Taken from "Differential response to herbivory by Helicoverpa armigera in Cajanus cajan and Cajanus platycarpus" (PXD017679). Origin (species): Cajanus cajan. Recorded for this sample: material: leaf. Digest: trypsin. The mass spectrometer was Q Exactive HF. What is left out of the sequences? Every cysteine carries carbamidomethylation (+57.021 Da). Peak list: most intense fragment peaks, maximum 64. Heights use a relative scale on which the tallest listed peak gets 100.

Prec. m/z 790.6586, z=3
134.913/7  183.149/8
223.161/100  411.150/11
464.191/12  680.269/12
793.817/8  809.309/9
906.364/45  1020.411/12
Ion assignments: y3 +ECR (464.191) | y5 +TD (680.269) | y6 +E (809.309) | y7 +P (906.364) | y8 +N (1020.411) | y12++ (793.817) | b4-NH3 (411.150)
Rank 1: QSDPLENYCKDNPETDECR - fairly confident
Modified residues: only the fixed ones; Mass error: +0.2 ppm; From protein: Calvin cycle protein CP12 (KK1_001285, A0A151SJT4); Residues: 105-123; Taxon: Cajanus cajan; Measured neutral mass: 2368.954 Da; Residues whose order the peaks leave open: Q1-N7, Y8-D11, T15-D16, E17-R19